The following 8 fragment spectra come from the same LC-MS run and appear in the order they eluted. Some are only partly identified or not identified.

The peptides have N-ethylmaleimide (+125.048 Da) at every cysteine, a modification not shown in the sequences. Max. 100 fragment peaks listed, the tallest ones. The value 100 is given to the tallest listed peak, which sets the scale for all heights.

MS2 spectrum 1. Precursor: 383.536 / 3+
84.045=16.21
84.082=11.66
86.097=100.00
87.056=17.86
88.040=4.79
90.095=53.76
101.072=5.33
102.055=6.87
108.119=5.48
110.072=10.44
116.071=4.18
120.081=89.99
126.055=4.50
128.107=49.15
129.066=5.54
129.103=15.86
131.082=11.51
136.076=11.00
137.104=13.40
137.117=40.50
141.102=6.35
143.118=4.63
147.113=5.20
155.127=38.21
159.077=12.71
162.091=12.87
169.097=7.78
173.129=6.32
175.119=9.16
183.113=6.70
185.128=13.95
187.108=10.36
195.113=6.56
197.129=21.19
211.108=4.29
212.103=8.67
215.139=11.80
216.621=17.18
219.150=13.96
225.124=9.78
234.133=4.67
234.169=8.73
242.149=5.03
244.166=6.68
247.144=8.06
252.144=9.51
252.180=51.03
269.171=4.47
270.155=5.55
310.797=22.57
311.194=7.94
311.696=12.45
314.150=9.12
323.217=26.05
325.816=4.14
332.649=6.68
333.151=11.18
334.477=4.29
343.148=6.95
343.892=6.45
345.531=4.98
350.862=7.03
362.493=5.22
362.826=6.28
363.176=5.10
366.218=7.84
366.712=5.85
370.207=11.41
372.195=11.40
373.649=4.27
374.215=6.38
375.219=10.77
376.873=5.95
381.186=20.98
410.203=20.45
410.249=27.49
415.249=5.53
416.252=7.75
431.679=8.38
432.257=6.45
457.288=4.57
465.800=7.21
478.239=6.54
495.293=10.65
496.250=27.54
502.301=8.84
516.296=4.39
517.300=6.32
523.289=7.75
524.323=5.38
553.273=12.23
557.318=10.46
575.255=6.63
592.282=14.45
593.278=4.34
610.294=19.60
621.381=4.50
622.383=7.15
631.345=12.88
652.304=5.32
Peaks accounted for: 155.127 [y1], 252.180 [y2], 323.217 [y3], 410.249 [y4], 557.318 [y5], 252.144 [b2], 381.186 [b3], 478.239 [b4], 592.282 [b5], 137.117 [y1-H2O], 234.169 [y2-H2O], 270.155 [y5-H2O++], 234.133 [b2-H2O], 363.176 [b3-H2O], 575.255 [b5-NH3], 84.045 [imm(E-H2O)], 87.056 [imm(N)], 88.040 [imm(D)], 102.055 [imm(E)], 120.081 [imm(F)]
Leading candidate: K[Label:13C(6)15N(2)]DEPNFSAPK[Label:13C(6)15N(2)]
Probability: 0.99

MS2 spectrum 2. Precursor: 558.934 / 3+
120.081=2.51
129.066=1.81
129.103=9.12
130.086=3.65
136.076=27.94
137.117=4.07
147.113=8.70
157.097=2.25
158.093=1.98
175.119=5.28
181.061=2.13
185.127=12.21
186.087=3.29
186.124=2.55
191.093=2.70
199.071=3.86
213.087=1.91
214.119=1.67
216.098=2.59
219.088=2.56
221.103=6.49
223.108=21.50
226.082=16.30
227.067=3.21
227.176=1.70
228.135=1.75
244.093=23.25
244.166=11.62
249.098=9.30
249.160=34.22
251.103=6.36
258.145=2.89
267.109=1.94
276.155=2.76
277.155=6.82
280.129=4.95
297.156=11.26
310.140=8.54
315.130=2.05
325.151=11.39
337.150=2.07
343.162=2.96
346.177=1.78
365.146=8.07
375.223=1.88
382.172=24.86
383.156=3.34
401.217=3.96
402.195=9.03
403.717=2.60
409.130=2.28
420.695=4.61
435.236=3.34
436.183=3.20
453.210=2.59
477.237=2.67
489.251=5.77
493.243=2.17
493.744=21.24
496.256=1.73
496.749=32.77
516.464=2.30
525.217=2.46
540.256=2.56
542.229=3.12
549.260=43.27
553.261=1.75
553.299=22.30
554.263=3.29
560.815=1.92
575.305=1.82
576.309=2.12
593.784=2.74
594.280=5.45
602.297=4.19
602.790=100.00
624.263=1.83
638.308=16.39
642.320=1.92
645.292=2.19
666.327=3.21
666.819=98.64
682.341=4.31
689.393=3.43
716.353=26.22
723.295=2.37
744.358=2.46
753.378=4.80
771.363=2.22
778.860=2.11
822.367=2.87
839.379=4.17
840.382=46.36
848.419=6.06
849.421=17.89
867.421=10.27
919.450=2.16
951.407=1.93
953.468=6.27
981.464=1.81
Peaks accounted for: 175.119 [y1], 435.236 [y3], 403.717 [y6++], 496.749 [y8++], 554.263 [y9++], 602.790 [y10++], 638.308 [y11++], 666.819 [y12++], 716.353 [y13++], 244.093 [b2], 343.162 [b3], 158.093 [y1-NH3], 593.784 [y10-H2O++], 594.280 [y10-NH3++], 226.082 [b2-H2O], 227.067 [b2-NH3], 325.151 [b3-H2O], 382.172 [b4-H2O], 383.156 [b4-NH3], 453.210 [b5-H2O], 723.295 [b8-NH3], 216.098 [a2], 553.261 [precursor-NH3+++], 129.066 [internal GA], 129.103 [internal VG-CO], 157.097 [internal VG], 186.124 [internal NV-CO], 213.087 [internal PD], 214.119 [internal NV], 228.135 [internal VGA], 315.130 [internal GQ[Deamidated]Q], 136.076 [imm(Y)]
Leading candidate: ENVGAPDGQ[Deamidated]QSRPYR
Probability: 0.80
Also possible: ENVGAPDGQQ[Deamidated]SRPYR - 0.10

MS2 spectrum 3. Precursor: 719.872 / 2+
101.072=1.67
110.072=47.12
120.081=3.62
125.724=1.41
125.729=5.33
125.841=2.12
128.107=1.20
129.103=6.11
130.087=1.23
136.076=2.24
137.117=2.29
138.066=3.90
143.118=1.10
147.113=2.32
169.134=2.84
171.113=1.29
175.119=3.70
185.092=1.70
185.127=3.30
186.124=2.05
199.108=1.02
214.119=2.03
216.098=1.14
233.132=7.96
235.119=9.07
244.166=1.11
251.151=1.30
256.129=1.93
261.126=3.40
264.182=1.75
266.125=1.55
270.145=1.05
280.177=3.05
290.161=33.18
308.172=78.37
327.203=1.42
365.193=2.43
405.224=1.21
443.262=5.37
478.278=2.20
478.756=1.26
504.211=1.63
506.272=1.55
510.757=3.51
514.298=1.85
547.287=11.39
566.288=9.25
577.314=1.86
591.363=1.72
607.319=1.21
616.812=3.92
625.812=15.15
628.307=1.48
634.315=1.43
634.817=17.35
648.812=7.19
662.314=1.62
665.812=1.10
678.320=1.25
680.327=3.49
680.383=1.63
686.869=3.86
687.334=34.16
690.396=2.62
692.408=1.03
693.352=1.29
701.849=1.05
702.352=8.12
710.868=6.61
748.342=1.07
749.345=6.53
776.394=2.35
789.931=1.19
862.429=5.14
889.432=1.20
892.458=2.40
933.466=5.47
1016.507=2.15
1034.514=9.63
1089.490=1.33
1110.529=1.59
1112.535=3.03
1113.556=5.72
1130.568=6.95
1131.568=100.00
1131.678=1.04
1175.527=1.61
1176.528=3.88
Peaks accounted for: 185.127 [y1], 547.287 [y4], 662.314 [y5], 749.345 [y6], 862.429 [y7], 933.466 [y8], 1034.514 [y9], 1131.568 [y10], 566.288 [y10++], 634.817 [y11++], 171.113 [b2], 308.172 [b3], 405.224 [b4], 506.272 [b5], 577.314 [b6], 690.396 [b7], 892.458 [b9], 1016.507 [y9-H2O], 1113.556 [y10-H2O], 625.812 [y11-H2O++], 290.161 [b3-H2O], 143.118 [a2], 280.177 [a3], 478.278 [a5], 710.868 [precursor-H2O++], 199.108 [internal PT], 235.119 [internal HP], 251.151 [internal LH], 270.145 [internal PTA], 101.072 [imm(Q)], 110.072 [imm(H)], 120.081 [imm(F)]
Leading candidate: GLHPTAISDSFQR[Label:13C(6)15N(4)]
Probability: 0.99

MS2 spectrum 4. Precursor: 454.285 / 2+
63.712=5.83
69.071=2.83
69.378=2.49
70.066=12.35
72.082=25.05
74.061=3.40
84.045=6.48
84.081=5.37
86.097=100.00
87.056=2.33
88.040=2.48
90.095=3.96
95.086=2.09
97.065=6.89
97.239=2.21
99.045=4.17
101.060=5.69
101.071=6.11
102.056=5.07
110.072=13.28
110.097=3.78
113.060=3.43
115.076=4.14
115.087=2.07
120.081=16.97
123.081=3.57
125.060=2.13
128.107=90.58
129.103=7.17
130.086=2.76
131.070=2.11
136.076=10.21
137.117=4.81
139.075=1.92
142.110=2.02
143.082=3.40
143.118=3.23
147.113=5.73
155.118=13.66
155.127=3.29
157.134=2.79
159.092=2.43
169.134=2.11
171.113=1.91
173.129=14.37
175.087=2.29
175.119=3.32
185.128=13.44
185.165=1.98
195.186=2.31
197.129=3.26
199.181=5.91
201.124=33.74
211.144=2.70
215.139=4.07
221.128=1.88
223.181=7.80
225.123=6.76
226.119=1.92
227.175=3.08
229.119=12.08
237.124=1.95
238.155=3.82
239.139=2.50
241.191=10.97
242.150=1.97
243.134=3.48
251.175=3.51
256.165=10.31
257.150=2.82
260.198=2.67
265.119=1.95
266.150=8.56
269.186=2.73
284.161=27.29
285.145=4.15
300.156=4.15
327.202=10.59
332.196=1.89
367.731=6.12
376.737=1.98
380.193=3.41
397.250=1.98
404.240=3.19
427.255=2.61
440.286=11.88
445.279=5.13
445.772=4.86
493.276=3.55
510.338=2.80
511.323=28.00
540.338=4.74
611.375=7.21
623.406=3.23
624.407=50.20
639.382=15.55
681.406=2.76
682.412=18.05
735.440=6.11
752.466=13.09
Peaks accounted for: 147.113 [y1], 260.198 [y2], 510.338 [y4], 639.382 [y5], 752.466 [y6], 376.737 [y6++], 269.186 [b2], 129.103 [y1-H2O], 130.086 [y1-NH3], 735.440 [y6-NH3], 367.731 [y6-H2O++], 251.175 [b2-H2O], 128.107 [a1], 241.191 [a2], 445.279 [precursor-H2O++], 445.772 [precursor-NH3++], 380.193 [internal ELH], 493.276 [internal LELH], 84.045 [imm(E-H2O)], 84.081 [imm(K-NH3)], 86.097 [imm(L/I)], 102.056 [imm(E)], 110.072 [imm(H)]
Leading candidate: [Acetyl]-LLELHLK
Probability: 0.70

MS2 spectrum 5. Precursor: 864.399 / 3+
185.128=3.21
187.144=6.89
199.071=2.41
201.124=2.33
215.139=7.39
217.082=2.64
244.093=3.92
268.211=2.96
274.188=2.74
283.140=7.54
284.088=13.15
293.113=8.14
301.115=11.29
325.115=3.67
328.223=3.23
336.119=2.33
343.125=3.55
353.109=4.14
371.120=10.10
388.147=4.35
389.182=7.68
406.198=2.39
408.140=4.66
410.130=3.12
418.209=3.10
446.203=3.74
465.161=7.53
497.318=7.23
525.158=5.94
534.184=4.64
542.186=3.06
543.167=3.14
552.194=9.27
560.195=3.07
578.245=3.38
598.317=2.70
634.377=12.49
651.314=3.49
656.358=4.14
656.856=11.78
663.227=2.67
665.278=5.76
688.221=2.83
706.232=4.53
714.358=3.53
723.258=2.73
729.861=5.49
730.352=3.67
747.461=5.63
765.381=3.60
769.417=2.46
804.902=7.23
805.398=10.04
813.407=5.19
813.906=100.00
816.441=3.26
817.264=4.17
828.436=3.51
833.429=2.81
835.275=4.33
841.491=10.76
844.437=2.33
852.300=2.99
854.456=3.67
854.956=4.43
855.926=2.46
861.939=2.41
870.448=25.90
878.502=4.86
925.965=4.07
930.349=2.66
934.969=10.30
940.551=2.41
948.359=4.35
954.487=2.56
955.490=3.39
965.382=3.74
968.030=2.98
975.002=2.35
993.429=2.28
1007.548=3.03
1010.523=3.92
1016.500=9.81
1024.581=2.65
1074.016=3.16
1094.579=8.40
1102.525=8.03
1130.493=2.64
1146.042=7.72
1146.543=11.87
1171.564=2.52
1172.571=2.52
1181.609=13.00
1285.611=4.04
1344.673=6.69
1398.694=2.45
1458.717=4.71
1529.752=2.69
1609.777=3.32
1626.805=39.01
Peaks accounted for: 268.211 [y2], 497.318 [y4], 634.377 [y5], 747.461 [y6], 878.502 [y7], 1007.548 [y8], 1094.579 [y9], 1181.609 [y10], 1344.673 [y11], 1458.717 [y12], 729.861 [y12++], 1529.752 [y13], 765.381 [y13++], 1626.805 [y14], 813.906 [y14++], 870.448 [y15++], 934.969 [y16++], 1016.500 [y17++], 1074.016 [y18++], 1102.525 [y19++], 1146.042 [y20++], 301.115 [b3], 388.147 [b4], 560.195 [b6], 723.258 [b7], 852.300 [b8], 965.382 [b9], 1609.777 [y14-NH3], 804.902 [y14-H2O++], 805.398 [y14-NH3++], 861.939 [y15-NH3++], 925.965 [y16-H2O++], 284.088 [b3-NH3], 371.120 [b4-NH3], 542.186 [b6-H2O], 543.167 [b6-NH3], 706.232 [b7-NH3], 835.275 [b8-NH3], 948.359 [b9-NH3], 199.071 [internal ES-H2O], 217.082 [internal ES], 244.093 [internal NE], 283.140 [internal PAN], 293.113 [internal YE], 336.119 [internal GDY], 406.198 [internal YEI], 408.140 [internal DYE], 446.203 [internal PANY], 465.161 [internal GDYE], 1146.543 [y20++ M+1]
Leading candidate: GNESGDYEIPANYSSEMIHTQLK[Label:13C(6)15N(2)]
Probability: 0.99

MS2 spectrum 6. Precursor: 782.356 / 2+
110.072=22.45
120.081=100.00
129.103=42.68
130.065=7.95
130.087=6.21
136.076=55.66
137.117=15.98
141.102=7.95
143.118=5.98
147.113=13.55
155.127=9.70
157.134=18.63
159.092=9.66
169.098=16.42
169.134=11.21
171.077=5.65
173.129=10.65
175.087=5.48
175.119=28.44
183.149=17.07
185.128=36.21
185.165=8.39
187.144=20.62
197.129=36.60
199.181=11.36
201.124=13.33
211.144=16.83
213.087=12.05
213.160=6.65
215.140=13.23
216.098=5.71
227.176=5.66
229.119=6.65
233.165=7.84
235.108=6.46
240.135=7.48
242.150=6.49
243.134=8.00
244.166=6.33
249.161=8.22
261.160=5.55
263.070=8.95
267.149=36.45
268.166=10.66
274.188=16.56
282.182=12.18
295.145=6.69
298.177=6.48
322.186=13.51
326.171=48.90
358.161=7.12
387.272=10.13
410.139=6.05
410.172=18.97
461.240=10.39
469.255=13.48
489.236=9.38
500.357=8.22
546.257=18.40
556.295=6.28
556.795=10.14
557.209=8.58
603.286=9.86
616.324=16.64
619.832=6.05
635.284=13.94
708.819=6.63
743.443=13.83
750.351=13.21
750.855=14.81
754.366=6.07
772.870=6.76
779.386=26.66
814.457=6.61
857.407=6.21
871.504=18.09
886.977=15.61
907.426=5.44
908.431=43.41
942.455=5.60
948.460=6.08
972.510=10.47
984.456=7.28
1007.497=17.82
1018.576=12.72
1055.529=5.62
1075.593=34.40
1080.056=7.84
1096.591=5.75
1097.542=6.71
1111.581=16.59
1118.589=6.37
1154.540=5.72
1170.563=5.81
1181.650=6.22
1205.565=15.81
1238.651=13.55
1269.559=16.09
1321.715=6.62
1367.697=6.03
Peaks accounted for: 185.128 [y1], 322.186 [y2], 469.255 [y3], 616.324 [y4], 779.386 [y5], 908.431 [y6], 1007.497 [y7], 1154.540 [y8], 1269.559 [y9], 635.284 [y9++], 708.819 [y10++], 295.145 [b2], 410.172 [b3], 557.209 [b4], 1205.565 [y9-CH4SO], 603.286 [y9-CH4SO++], 267.149 [a2], 750.351 [precursor-CH4SO++], 410.139 [internal FDM[Oxidation]], 110.072 [imm(H)], 120.081 [imm(F)], 136.076 [imm(Y)], 750.855 [precursor-CH4SO++ M+1]
Leading candidate: FFDM[Oxidation]VEYFFHR[Label:13C(6)15N(4)]
Probability: 0.99

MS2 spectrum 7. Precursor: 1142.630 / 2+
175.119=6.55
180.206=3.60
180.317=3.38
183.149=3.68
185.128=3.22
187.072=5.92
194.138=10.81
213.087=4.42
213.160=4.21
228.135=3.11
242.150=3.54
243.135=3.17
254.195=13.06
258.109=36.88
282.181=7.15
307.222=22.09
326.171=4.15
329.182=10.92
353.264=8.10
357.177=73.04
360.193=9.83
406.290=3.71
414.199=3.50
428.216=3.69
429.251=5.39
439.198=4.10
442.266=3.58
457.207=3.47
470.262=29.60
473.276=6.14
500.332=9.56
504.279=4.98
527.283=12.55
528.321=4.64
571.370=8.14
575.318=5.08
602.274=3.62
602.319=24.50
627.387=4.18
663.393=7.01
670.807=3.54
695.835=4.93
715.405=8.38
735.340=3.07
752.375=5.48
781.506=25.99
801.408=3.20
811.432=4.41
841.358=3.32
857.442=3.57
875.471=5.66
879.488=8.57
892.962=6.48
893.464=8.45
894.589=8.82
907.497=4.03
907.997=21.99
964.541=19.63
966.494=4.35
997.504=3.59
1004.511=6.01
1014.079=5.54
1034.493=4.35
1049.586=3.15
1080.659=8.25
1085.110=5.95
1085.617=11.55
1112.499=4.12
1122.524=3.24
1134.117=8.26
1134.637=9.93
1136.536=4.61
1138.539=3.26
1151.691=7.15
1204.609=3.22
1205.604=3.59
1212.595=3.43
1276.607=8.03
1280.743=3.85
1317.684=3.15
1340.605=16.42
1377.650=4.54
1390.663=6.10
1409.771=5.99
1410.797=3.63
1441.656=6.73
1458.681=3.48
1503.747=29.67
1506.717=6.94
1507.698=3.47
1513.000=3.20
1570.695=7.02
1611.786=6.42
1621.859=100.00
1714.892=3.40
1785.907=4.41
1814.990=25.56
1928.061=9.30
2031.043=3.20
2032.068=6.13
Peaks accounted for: 254.195 [y2], 353.264 [y3], 500.332 [y4], 571.370 [y5], 781.506 [y7], 894.589 [y8], 1080.659 [y10], 1151.691 [y11], 1280.743 [y12], 1409.771 [y13], 1621.859 [y15], 811.432 [y15++], 879.488 [y16++], 1814.990 [y17], 907.997 [y17++], 1928.061 [y18], 964.541 [y18++], 1014.079 [y19++], 1049.586 [y20++], 1085.110 [y21++], 187.072 [b2], 258.109 [b3], 357.177 [b4], 470.262 [b5], 527.283 [b6], 663.393 [b7], 875.471 [b9], 1004.511 [b10], 1390.663 [b14], 695.835 [b14++], 1503.747 [b15], 752.375 [b15++], 857.442 [b17++], 892.962 [b18++], 966.494 [b19++], 2031.043 [b20], 329.182 [a4], 442.266 [a5], 1134.117 [precursor-NH3++], 185.128 [internal LA], 194.138 [internal GK[Label:13C(6)15N(2)]], 213.087 [internal PD], 213.160 [internal VI], 242.150 [internal AAV], 243.135 [internal EL], 282.181 [internal PLA], 307.222 [internal IGK[Label:13C(6)15N(2)]], 406.290 [internal VIGK[Label:13C(6)15N(2)]], 429.251 [internal PLAF], 528.321 [internal PLAFV], 627.387 [internal PLAFVV], 893.464 [b18++ M+1], 1085.617 [y21++ M+1]
Leading candidate: DAAVIGK[Label:13C(6)15N(2)]PDEEAGELPLAFVVK[Label:13C(6)15N(2)]
Probability: 0.99

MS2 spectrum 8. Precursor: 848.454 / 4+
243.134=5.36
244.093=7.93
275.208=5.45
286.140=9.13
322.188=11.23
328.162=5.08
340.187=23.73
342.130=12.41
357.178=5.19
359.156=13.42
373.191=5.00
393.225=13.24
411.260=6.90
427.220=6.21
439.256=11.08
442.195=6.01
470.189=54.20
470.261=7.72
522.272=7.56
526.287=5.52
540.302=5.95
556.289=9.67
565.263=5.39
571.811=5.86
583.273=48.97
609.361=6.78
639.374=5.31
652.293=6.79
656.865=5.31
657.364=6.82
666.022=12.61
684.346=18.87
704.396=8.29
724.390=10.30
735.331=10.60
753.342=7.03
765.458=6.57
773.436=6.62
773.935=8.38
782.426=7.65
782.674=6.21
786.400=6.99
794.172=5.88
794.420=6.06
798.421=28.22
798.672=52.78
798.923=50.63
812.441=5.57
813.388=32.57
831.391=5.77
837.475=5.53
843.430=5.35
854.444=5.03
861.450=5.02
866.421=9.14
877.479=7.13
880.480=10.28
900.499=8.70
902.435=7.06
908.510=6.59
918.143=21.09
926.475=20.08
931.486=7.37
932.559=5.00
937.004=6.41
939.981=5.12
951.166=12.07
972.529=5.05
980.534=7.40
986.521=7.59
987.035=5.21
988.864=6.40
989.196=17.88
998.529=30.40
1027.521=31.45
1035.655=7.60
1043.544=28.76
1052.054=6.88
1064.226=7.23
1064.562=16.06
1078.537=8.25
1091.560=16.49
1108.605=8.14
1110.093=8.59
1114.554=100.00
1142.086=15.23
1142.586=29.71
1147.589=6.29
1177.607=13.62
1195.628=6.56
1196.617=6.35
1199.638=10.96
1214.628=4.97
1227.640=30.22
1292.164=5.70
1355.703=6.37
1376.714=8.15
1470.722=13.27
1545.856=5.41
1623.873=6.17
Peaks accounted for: 275.208 [y2], 765.458 [y6], 880.480 [y7], 1043.544 [y8], 522.272 [y8++], 571.811 [y9++], 1199.638 [y10], 656.865 [y11++], 1623.873 [y14], 812.441 [y14++], 998.529 [y17++], 666.022 [y17+++], 1091.560 [y19++], 1142.086 [y20++], 1177.607 [y21++], 861.450 [y23+++], 1376.714 [y25++], 918.143 [y25+++], 951.166 [y26+++], 988.864 [y27+++], 1064.226 [y29+++], 798.421 [y29++++], 427.220 [b4], 540.302 [b5], 639.374 [b6], 1110.093 [y20-CH4SO++], 286.140 [internal GLD], 340.187 [internal PEL], 359.156 [internal ATGE], 373.191 [internal PM[Oxidation]K], 439.256 [internal PELV], 609.361 [internal PELVGL], 657.364 [y11++ M+1], 798.672 [y29++++ M+1], 798.923 [y29++++ M+2], 989.196 [y27+++ M+1], 1064.562 [y29+++ M+1], 1142.586 [y20++ M+1]
Leading candidate: LSPELVGLDLATGEPM[Oxidation]KPVDLGVYDN[Deamidated]YIVKK
Probability: 0.90

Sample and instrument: Sample from Drosophila melanogaster. Sample details: strain: S2R+; material: cells; silac mix: Hakai knockdown (heavy) vs lacZ control knockdown (light), forward. Protein digestion was performed with trypsin. Instrument: Q Exactive Plus, HCD.